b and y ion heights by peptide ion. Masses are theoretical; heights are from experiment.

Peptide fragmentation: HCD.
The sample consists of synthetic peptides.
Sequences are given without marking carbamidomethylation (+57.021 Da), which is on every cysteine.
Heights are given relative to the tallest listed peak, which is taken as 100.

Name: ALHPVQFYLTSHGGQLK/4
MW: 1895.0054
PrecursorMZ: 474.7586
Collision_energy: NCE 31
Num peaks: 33
147.113 86 y1
185.128 41 b2
210.124 1 b4++
259.658 5 b5++
260.197 19 y2
314.179 3 y9+++
320.182 26 y6++
322.187 100 b3
323.687 10 b6++
363.698 43 y7++
368.533 6 y10+++
414.222 69 y8++
419.240 14 b4
445.277 14 y4
470.764 80 y9++
502.298 22 y5
518.309 85 b5
525.616 2 y14+++
546.279 1 b15+++
552.296 66 y10++
571.302 1 y15+++
625.830 51 y11++
629.335 20 b11++
639.357 36 y6
646.367 79 b6
689.859 5 y12++
726.375 57 b13++
726.389 57 y7
739.394 1 y13++
787.920 10 y14++
793.436 29 b7
827.437 46 y8
940.521 24 y9

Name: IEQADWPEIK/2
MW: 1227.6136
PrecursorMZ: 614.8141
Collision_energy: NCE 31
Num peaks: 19
147.113 65 y1
243.134 69 b2
260.197 41 y2
336.689 2 y5++
371.193 33 b3
389.239 5 y3
394.203 2 y6++
442.230 21 b4
486.292 100 y4
493.751 5 y8++
557.257 2 b5
672.372 44 y5
743.336 3 b6
787.398 25 y6
840.389 11 b7
858.436 17 y7
986.494 22 y8
1082.515 4 b9
1115.537 8 y9

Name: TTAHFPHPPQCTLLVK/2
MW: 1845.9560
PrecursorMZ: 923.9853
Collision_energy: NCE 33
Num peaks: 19
147.113 19 y1
246.181 23 y2
359.265 10 y3
411.199 69 b4
528.299 6 y9++
557.775 6 b10++
558.267 69 b5
573.397 6 y5
655.320 8 b6
688.314 8 b12++
744.856 23 b13++
792.379 39 b7
801.398 10 b14++
958.539 7 y8
1055.592 100 y9
1192.651 16 y10
1289.703 48 y11
1436.772 8 y12
1601.789 6 b14

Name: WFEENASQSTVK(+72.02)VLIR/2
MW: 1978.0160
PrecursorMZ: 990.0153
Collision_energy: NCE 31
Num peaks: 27
175.119 79 y1
288.203 22 y2
334.155 52 b2
401.287 90 y3
463.198 43 b3
500.355 50 y4
592.240 14 b4
700.472 65 y5
706.283 4 b5
777.320 16 b6
789.875 3 b13++
799.540 22 y6
823.441 2 y14++
846.417 10 b14++
864.352 2 b7
896.976 4 y15++
900.588 46 y7
987.620 99 y8
1079.443 1 b9
1115.678 48 y9
1202.710 100 y10
1273.747 52 y11
1279.559 1 b11
1387.790 51 y12
1516.833 29 y13
1645.875 19 y14
1792.944 2 y15

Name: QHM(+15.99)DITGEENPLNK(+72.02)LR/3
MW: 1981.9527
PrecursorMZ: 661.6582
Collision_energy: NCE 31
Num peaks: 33
175.119 55 y1
264.597 3 b4++
266.125 13 b2
288.203 20 y2
358.227 3 y5++
371.663 1 b6++
400.174 2 b7++
406.753 49 y6++
463.775 2 y7++
464.695 7 b8++
488.319 14 y3
528.187 9 b4
528.296 1 y8++
529.216 2 b9++
586.238 7 b10++
592.817 3 y9++
602.362 62 y4
621.328 1 y10++
634.764 1 b11++
641.271 28 b5
715.446 16 y5
728.394 1 y12++
742.319 21 b6
748.328 4 b13++
799.340 5 b7
812.499 100 y6
859.425 1 y14++
926.542 18 y7
928.383 8 b8
1055.584 2 y8
1057.426 6 b9
1171.468 1 b10
1184.627 1 y9

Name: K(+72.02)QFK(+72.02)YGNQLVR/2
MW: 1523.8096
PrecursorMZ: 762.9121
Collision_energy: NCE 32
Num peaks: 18
175.119 33 y1
274.187 12 y2
329.182 79 b2
387.271 7 y3
420.219 1 b5++
476.250 35 b3
515.330 6 y4
598.825 3 y9++
629.373 9 y5
676.366 8 b4
686.394 55 y6
839.430 1 b5
849.458 79 y7
896.451 1 b6
1049.574 50 y8
1138.553 1 b8
1196.642 100 y9
1324.701 16 y10

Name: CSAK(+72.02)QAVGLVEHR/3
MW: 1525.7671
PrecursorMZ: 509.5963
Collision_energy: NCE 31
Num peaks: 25
156.593 4 y2++
175.119 58 y1
221.114 10 y3++
248.070 1 b2
270.648 17 y4++
312.178 32 y2
319.107 1 b3
327.190 9 y5++
355.701 12 y6++
409.197 2 b7++
437.708 10 b8++
440.754 3 y8++
441.220 23 y3
494.250 1 b9++
519.223 4 b4
540.289 41 y4
543.784 4 b10++
640.359 4 y11++
653.373 14 y5
710.394 100 y6
718.319 2 b6
809.463 15 y7
874.409 3 b8
880.500 13 y8
1008.559 9 y9

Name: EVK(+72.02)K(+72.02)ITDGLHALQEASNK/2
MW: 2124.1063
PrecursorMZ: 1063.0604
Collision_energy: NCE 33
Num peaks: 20
147.113 24 y1
229.118 8 b2
261.156 20 y2
348.188 30 y3
419.225 28 y4
429.234 77 b3
548.267 28 y5
629.350 23 b4
676.326 25 y6
789.410 32 y7
848.947 18 y15++
860.447 36 y8
949.005 26 y16++
997.506 52 y9
1167.612 53 y11
1282.639 32 y12
1336.711 16 b11
1383.686 100 y13
1496.770 68 y14
1696.886 29 y15

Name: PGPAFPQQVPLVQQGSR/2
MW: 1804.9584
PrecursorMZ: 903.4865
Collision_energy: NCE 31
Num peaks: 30
155.081 12 b2
175.119 10 y1
252.134 9 b3
262.151 2 y2
319.172 4 y3
323.171 41 b4
447.231 5 y4
470.240 55 b5
567.293 3 b6
575.290 10 y5
620.344 1 y11++
668.870 12 y12++
674.358 2 y6
695.351 2 b7
742.404 3 y13++
787.442 1 y7
823.410 6 b8
826.449 4 y15++
854.960 2 y16++
884.495 48 y8
922.478 13 b9
983.563 11 y9
1111.622 6 y10
1132.615 1 b11
1231.683 1 b12
1239.680 4 y11
1336.733 100 y12
1483.802 12 y13
1487.801 1 b14
1554.839 1 y14

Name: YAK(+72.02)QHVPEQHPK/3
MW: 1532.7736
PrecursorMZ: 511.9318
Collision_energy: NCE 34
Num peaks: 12
147.113 9 y1
235.108 12 b2
244.166 29 y2
350.674 17 b5++
368.193 15 y6++
381.224 7 y3
435.224 8 b3
563.282 11 b4
650.344 15 y10++
685.862 19 y11++
700.341 26 b5
735.378 100 y6

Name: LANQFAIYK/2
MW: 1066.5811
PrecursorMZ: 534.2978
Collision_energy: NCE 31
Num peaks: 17
147.113 49 y1
185.128 89 b2
299.171 13 b3
310.176 84 y2
321.186 1 y5++
385.216 6 y6++
423.260 32 y3
427.230 5 b4
442.237 6 y7++
477.756 1 y8++
494.297 38 y4
574.298 16 b5
641.366 63 y5
645.336 9 b6
769.424 24 y6
883.467 100 y7
954.504 62 y8

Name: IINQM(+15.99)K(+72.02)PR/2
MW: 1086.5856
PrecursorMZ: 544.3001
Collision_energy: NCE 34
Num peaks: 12
175.119 26 y1
227.175 19 b2
272.172 28 y2
341.218 4 b3
374.195 7 y5++
431.216 9 y6++
472.288 23 y3
487.758 4 y7++
619.323 24 y4
747.382 26 y5
861.425 100 y6
974.509 13 y7